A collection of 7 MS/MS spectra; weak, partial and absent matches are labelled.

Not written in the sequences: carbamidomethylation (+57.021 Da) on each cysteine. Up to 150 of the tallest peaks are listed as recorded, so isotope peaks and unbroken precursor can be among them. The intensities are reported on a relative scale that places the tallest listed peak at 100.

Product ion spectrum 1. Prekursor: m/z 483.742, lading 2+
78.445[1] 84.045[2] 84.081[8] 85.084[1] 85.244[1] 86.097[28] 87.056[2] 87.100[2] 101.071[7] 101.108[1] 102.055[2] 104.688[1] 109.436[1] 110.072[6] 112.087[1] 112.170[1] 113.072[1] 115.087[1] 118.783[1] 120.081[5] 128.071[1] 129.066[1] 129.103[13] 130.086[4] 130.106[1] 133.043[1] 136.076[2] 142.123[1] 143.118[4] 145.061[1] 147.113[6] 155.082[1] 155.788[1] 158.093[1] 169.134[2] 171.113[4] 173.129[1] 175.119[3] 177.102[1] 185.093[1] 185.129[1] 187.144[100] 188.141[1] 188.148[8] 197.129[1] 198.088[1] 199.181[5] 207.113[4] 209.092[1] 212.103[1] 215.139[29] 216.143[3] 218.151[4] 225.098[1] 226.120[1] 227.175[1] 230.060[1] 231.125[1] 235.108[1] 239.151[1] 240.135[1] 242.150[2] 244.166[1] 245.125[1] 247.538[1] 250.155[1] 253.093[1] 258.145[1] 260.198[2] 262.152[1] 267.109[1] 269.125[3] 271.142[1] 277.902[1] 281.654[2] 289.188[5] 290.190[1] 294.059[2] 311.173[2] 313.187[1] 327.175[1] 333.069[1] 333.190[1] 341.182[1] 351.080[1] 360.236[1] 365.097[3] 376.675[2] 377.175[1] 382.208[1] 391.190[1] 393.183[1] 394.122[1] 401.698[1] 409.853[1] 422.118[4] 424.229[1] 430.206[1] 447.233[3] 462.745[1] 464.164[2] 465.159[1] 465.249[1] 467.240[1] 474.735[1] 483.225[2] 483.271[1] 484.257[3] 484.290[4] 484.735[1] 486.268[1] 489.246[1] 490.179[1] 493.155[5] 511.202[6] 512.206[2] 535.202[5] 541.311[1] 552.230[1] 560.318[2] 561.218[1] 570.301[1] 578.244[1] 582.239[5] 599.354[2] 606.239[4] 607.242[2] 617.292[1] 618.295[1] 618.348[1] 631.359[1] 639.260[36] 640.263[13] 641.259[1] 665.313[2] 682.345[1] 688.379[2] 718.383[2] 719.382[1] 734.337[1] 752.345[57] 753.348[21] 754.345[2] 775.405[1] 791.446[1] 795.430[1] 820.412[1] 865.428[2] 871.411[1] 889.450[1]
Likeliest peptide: none found

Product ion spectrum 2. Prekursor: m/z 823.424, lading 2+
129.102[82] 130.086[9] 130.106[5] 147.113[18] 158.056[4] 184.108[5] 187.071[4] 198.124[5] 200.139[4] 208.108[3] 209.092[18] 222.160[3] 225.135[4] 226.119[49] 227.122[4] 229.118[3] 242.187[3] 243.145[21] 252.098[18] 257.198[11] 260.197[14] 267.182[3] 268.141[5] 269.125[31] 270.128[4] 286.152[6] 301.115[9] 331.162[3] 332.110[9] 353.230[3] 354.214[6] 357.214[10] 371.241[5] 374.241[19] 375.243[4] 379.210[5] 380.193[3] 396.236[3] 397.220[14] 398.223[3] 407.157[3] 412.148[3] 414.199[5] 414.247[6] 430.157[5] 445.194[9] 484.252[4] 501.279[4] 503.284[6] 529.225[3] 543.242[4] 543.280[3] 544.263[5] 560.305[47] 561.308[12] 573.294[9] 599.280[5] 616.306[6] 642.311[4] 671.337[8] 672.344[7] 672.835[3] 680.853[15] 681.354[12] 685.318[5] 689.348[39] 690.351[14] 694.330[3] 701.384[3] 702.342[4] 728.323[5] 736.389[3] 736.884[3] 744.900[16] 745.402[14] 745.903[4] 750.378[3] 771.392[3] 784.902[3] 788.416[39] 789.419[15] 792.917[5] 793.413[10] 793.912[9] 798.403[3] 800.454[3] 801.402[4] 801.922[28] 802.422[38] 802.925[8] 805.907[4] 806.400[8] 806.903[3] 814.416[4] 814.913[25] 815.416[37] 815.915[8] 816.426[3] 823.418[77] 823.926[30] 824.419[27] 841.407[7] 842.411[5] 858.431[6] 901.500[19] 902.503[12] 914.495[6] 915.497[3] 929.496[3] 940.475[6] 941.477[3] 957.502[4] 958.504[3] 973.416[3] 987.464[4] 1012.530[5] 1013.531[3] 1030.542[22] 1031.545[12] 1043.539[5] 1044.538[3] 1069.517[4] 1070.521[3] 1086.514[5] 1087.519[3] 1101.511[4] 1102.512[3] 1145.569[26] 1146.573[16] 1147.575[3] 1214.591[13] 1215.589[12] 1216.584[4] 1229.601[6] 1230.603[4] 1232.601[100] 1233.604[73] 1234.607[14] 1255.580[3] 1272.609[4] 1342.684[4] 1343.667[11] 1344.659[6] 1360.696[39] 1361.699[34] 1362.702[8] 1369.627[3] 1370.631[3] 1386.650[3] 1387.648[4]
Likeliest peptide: (+42.01)-N(+0.98)KKSDEIVEGENLK
Estimated confidence: 0.99
PTMs: acetylation on the N-terminus and deamidation on N1; Theoretical neutral mass: 1644.8206 Da; Bonds covered: 13 of 13
What each peak is:
- y11, 1232.601
- y1-H2O, 129.102
- precursor(2+), 823.418
- y11+i, 1233.604
- y5, 560.305
- y7, 788.416
- y6, 689.348
- y12, 1360.696
- precursor-NH3(2+)+i, 815.416
- y12+i, 1361.699
- precursor(2+)+i, 823.926
- precursor(2+)+2i, 824.419
- y10, 1145.569
- precursor-NH3(2+), 814.913
- y9, 1030.542
- y3, 374.241
- y8, 901.500
- y1, 147.113
- y13(2+), 744.900
- y10+i, 1146.573
- y7+i, 789.419
- y12(2+), 680.853
- y13(2+)+i, 745.402
- y2, 260.197
- y6+i, 690.351
- y11+2i, 1234.607
- y11-H2O, 1214.591
- y5+i, 561.308
- y11-H2O+i, 1215.589
- y9+i, 1031.545
- y12(2+)+i, 681.354
- y8+i, 902.503
- internal-KK, 257.198
- y12-NH3, 1343.667
- y3-NH3, 357.214
- internal-SDEI, 445.194
- internal-GEN, 301.115
- y1-NH3, 130.086
- internal-SDE, 332.110
- y10(2+), 573.294
- precursor-NH3(2+)+2i, 815.915
- y12+2i, 1362.702
- y6-H2O, 671.337
- b7, 858.431
- y12-NH3+i, 1344.659
- y4, 503.284
- y1-H2O+i, 130.106
- internal-EGEN, 430.157
- internal-GENL, 414.199
- y9-H2O, 1012.530
- b12-NH3(2+), 685.318
- y13(2+)+2i, 745.903
- y12-H2O, 1342.684
- b9-NH3, 1069.517
- y11-H2O+2i, 1216.584
- y3+i, 375.243
- b11, 1272.609
- precursor-H2O(2+), 814.416
- internal-EG, 187.071
- b12+i, 1387.648
- precursor-NH3(2+)+3i, 816.426
- b11-NH3, 1255.580
- y13-NH3(2+), 736.389
- b12-NH3, 1369.627
- internal-VE, 229.118
- y5-NH3, 543.280
- y10+2i, 1147.575
- y2-H2O, 242.187
- b12-NH3+i, 1370.631
- y13-NH3(2+)+i, 736.884
- internal-KSD, 331.162
- b9-NH3+i, 1070.521
- y9-H2O+i, 1013.531
- y7-NH3, 771.392
- b12, 1386.650

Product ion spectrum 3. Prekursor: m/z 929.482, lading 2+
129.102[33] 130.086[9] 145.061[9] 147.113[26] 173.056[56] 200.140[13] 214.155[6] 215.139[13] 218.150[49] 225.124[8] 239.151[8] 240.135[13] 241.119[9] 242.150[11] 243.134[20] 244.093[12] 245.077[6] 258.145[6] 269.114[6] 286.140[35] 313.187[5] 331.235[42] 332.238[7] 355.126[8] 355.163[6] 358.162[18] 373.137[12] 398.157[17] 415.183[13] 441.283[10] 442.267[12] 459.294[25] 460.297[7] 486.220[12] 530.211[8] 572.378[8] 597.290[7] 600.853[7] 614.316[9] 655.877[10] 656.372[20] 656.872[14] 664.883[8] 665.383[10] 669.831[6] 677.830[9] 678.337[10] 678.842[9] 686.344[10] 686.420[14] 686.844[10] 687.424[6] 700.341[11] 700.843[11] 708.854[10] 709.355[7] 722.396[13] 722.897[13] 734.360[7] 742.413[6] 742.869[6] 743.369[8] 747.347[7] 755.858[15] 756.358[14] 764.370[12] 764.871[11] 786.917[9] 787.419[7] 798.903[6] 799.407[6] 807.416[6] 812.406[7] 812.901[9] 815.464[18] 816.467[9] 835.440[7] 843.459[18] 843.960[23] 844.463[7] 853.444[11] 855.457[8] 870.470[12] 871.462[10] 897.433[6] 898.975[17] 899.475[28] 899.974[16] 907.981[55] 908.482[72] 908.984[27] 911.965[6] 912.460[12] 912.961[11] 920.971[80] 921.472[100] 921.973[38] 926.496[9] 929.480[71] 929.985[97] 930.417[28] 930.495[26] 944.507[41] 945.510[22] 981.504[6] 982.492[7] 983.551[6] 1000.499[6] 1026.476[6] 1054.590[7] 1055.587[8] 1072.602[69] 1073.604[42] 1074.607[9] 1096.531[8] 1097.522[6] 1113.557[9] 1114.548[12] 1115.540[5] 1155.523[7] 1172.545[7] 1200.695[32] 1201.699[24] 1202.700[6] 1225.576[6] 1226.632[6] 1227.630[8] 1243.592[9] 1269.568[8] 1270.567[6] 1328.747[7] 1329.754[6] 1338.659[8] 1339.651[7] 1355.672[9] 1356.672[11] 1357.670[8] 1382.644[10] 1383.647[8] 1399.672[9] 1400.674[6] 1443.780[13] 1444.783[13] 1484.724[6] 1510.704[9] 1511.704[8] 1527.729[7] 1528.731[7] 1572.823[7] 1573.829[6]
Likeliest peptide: (+42.01)-ELEDQKKEENIQIAK at M+1
Estimated confidence: 0.98
PTMs: acetylation on the N-terminus; Theoretical neutral mass: 1855.9527 Da; Bonds covered: 14 of 14
What each peak is:
- y9, 1072.602
- y2, 218.150
- y9+i, 1073.604
- y3, 331.235
- y8, 944.507
- y1-H2O, 129.102
- y10, 1200.695
- y1, 147.113
- y4, 459.294
- y10+i, 1201.699
- y14(2+)+i, 843.960
- y8+i, 945.510
- y11-NH3(2+), 656.372
- internal-LED, 358.162
- y14(2+), 843.459
- y7, 815.464
- y11-NH3(2+)+i, 656.872
- y6, 686.420
- y12(2+), 722.396
- y12(2+)+i, 722.897
- y12, 1443.780
- y2-H2O, 200.140
- y12+i, 1444.783
- internal-LEDQ, 486.220
- y4-NH3, 442.267
- internal-EDQ, 373.137
- y4-H2O, 441.283
- y11(2+)+i, 665.383
- y11-H2O(2+), 655.877
- y1-NH3, 130.086
- y7+i, 816.467
- y9+2i, 1074.607
- y8-H2O, 926.496
- y13(2+), 786.917
- y9-H2O+i, 1055.587
- y11(2+), 664.883
- y5, 572.378
- internal-EDQ-H2O, 355.126
- y14(2+)+2i, 844.463
- y13(2+)+i, 787.419
- y3+i, 332.238
- y9-H2O, 1054.590
- y11, 1328.747
- y13, 1572.823
- y10(2+), 600.853
- y4+i, 460.297
- y13+i, 1573.829
- y10+2i, 1202.700
- y11+i, 1329.754
- y6+i, 687.424
- internal-QIA, 313.187

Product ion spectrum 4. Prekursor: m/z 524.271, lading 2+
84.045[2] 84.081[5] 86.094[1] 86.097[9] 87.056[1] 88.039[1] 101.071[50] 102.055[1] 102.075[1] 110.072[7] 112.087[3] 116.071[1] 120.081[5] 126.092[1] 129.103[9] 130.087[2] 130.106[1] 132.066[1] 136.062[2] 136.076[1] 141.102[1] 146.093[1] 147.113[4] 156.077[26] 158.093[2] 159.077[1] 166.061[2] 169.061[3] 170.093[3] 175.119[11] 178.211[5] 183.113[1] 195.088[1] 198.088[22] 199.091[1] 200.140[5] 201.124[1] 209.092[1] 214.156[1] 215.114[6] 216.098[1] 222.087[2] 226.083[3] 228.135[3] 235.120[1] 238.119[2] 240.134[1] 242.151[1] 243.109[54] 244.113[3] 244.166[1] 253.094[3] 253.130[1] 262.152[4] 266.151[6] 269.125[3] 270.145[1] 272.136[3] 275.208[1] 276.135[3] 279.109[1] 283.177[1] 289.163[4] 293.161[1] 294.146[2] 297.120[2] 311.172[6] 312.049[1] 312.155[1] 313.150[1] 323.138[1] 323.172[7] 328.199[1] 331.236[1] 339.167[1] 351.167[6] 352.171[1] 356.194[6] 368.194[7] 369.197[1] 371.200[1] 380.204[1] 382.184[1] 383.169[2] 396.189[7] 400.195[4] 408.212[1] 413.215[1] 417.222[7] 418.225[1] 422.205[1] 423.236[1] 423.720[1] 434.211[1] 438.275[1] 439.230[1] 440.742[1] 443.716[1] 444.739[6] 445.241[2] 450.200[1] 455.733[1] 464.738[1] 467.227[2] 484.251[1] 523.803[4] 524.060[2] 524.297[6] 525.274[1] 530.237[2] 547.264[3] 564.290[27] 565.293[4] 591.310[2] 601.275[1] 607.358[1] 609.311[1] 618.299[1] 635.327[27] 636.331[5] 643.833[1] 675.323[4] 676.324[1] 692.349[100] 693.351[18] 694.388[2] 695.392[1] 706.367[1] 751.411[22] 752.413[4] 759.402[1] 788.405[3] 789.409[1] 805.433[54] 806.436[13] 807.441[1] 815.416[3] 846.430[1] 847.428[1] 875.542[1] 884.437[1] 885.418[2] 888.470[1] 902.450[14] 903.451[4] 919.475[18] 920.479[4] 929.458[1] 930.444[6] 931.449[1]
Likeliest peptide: none found

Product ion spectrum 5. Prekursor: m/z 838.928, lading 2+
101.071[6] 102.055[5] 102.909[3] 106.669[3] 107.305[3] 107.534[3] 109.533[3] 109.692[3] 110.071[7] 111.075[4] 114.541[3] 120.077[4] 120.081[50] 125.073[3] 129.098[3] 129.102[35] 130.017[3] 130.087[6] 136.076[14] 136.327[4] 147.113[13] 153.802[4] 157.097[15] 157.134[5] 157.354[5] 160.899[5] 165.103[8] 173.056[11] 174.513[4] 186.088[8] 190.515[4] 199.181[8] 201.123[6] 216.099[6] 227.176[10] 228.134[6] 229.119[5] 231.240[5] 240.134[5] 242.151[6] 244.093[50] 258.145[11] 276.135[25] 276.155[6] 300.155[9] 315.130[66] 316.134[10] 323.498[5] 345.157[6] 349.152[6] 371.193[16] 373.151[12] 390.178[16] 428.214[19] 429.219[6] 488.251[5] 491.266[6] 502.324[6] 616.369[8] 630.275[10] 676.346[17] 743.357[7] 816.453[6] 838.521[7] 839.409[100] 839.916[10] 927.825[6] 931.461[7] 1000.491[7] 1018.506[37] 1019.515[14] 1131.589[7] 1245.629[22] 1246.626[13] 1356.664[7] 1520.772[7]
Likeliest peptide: (+42.01)-IFQNLSDEANLIEK at M+1
Estimated confidence: 0.85
PTMs: acetylation on the N-terminus; Theoretical neutral mass: 1674.8465 Da; Bonds covered: 10 of 13
What each peak is:
- internal-EAN, 315.130
- Imm-F, 120.081
- y9, 1018.506
- y1-H2O, 129.102
- y11, 1245.629
- internal-EANL, 428.214
- internal-FQN, 390.178
- y9+i, 1019.515
- y11+i, 1246.626
- y1, 147.113
- y2-H2O, 258.145
- internal-EAN+i, 316.134
- y5, 616.369
- y13, 1520.772
- y8, 931.461
- y10, 1131.589
- y12-NH3, 1356.664
- y9-H2O, 1000.491
- Imm-Q, 101.071
- y4, 502.324
- y7, 816.453
- y2, 276.155
- internal-EANL+i, 429.219
- y1-NH3, 130.087
- Imm-E, 102.055

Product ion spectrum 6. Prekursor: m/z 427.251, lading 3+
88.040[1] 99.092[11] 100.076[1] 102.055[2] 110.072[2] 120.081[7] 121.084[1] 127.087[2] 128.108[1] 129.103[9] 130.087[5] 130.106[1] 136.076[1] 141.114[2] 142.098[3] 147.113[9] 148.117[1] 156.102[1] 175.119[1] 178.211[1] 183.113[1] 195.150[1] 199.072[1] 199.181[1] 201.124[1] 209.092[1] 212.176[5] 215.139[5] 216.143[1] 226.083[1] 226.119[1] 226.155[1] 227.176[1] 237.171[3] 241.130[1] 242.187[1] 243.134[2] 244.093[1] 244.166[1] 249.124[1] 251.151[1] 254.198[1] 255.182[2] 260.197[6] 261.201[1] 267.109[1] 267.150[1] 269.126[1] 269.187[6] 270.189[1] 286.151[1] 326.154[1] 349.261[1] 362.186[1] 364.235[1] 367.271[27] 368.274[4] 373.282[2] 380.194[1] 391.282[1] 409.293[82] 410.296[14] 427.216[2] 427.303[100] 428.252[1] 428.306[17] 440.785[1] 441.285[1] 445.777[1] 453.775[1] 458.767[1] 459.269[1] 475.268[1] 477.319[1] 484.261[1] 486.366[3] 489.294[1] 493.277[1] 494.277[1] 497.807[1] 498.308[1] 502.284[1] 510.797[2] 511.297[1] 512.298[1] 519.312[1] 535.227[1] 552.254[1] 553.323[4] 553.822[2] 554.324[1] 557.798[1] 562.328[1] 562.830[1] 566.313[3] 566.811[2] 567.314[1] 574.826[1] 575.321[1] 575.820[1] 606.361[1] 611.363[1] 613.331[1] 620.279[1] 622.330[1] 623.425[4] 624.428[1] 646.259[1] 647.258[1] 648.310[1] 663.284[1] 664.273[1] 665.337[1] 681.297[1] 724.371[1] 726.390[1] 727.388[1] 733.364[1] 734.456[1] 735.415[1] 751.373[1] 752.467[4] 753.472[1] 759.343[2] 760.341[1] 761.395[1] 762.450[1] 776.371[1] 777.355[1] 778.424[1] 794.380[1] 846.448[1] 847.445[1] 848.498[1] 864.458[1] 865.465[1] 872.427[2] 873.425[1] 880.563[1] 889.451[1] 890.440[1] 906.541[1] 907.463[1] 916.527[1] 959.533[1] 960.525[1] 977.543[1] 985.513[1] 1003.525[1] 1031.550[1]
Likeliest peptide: (+42.01)-IENKEHLILK at M+1
Estimated confidence: 0.90
PTMs: acetylation on the N-terminus; Theoretical neutral mass: 1277.7343 Da; Bonds covered: 9 of 9
What each peak is:
- y1-H2O, 129.103
- y1, 147.113
- y2, 260.197
- y1-NH3, 130.087
- y9-H2O(2+), 553.323
- y5, 623.425
- y6, 752.467
- y4, 486.366
- y3, 373.282
- Imm-E, 102.055
- y9-H2O(2+)+i, 553.822
- Imm-H, 110.072
- y8(2+), 497.807
- y2-H2O, 242.187
- y9(2+), 562.328
- y6+i, 753.472
- y5+i, 624.428
- y7(2+), 440.785
- b7-NH3+i, 890.440
- y6-H2O, 734.456
- b7-NH3, 889.451
- y8-NH3(2+), 489.294
- y8(2+)+i, 498.308
- y7, 880.563
- y1+i, 148.117
- y7(2+)+i, 441.285
- y1-H2O+i, 130.106
- y2+i, 261.201
- y9-H2O(2+)+2i, 554.324
- y9(2+)+i, 562.830
- b1, 156.102
- a1, 128.108

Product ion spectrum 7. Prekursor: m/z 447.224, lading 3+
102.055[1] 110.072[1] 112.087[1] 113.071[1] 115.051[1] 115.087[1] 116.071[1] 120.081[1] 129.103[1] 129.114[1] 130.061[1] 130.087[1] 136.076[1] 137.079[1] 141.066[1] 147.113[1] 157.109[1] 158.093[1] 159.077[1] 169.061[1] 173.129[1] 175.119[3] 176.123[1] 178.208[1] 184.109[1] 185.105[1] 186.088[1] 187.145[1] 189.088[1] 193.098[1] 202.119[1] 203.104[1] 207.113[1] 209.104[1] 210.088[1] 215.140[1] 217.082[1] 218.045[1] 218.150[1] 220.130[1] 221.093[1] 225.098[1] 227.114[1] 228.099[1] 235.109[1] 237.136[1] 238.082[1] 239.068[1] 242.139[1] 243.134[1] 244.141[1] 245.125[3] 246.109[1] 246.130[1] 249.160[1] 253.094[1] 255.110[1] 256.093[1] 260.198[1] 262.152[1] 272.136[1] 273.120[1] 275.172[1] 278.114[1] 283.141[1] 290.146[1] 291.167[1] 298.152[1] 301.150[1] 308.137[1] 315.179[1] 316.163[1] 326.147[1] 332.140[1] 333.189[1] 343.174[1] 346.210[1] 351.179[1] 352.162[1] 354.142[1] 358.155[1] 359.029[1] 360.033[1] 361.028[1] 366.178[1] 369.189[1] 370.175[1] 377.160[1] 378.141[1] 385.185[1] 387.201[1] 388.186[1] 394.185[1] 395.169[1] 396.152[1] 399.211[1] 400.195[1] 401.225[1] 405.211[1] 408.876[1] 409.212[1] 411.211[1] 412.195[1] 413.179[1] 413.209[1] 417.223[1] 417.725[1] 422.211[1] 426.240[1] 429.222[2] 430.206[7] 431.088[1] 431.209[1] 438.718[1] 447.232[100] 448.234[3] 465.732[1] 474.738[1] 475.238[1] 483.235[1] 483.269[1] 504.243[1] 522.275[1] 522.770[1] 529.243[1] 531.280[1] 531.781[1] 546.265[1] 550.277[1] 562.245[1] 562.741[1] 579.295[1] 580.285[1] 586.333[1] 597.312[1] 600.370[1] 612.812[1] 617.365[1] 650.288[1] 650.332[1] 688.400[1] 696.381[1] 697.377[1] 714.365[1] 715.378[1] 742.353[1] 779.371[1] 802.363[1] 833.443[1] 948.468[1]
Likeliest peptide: unidentified

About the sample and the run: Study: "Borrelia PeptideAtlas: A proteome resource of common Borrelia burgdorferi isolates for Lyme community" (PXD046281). The sample originates from Borreliella burgdorferi.